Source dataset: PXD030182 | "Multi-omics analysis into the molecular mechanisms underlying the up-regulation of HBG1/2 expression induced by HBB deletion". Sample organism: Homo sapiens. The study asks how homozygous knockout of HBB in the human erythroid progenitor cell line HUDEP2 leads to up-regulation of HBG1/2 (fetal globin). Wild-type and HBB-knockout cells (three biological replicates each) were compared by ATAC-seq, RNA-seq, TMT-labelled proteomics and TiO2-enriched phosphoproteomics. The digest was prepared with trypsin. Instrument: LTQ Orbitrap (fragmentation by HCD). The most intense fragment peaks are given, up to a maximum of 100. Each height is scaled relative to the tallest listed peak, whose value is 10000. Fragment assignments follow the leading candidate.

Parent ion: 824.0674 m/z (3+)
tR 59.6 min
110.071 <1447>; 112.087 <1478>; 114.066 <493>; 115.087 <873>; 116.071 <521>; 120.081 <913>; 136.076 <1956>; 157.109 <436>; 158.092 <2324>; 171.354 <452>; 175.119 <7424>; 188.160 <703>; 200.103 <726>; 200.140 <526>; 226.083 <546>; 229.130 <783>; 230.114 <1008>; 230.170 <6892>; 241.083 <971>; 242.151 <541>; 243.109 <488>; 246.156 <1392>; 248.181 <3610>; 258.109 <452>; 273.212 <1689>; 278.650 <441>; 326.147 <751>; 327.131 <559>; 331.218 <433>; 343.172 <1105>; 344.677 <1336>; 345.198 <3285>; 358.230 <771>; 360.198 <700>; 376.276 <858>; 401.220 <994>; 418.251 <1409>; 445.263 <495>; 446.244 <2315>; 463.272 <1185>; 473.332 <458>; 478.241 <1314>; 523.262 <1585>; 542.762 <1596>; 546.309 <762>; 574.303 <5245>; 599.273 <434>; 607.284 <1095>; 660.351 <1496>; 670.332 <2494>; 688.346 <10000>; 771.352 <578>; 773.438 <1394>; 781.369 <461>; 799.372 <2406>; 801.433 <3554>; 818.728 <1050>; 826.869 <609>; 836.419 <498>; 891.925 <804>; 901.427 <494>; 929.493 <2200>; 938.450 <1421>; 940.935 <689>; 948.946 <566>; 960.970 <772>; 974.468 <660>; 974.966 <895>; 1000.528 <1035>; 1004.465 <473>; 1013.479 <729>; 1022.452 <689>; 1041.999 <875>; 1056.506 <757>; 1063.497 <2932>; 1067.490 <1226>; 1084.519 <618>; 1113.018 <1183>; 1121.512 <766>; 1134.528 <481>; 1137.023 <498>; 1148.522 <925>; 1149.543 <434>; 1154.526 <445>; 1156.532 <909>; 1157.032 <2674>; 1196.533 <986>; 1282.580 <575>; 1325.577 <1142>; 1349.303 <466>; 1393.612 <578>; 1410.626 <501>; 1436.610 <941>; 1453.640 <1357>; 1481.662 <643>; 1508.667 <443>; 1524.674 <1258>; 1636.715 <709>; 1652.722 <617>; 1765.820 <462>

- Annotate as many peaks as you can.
  175.119 = y1, 246.156 = y2, 360.198 = y3, 523.262 = y4, 670.332 = y5, 799.372 = y6, 478.241 = y7^2, 1084.519 = y8, 542.762 = y8^2, 607.284 = y9^2, 771.352 = y12^2, 891.925 = y14^2, 948.946 = y15^2, 1063.497 = y17^2, 345.198 = b1, 446.244 = b2, 574.303 = b3, 688.346 = b4, 801.433 = b5, 929.493 = b6, 1000.528 = b7, 836.419 = b12^2, 974.468 = b14^2, 1113.018 = b16^2, 157.109 = y1-H2O, 158.092 = y1-NH3, 229.130 = y2-NH3, 343.172 = y3-NH3, 781.369 = y6-H2O, 938.450 = y7-NH3, 1067.490 = y8-NH3, 1196.533 = y9-NH3, 1325.577 = y10-NH3, 1453.640 = y11-NH3, 1524.674 = y12-NH3, 1652.722 = y13-NH3, 826.869 = y13-NH3^2, 1765.820 = y14-NH3, 1004.465 = y16-NH3^2, 418.251 = a2, 546.309 = a3, 660.351 = a4, 773.438 = a5, 200.103 = internal-QA, 230.114 = internal-TQ, 242.151 = internal-LQ, 243.109 = internal-QN, 258.109 = internal-QE, 112.087 = R-NH3 immonium, 120.081 = F immonium, 136.076 = Y immonium, 230.170 = tag ion, 974.966 = b14^2 M+1

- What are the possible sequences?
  {"(+229.16)-DTQNLQAQEEEREFYNAR": 0.99}

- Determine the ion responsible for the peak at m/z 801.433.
  mz=801.433; ion=b5; description=the first 5 residues (DTQNL), charge 1+

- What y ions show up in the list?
  y1, y2, y3, y4, y5, y6, y7, y8, y9, y12, y14, y15 and y17.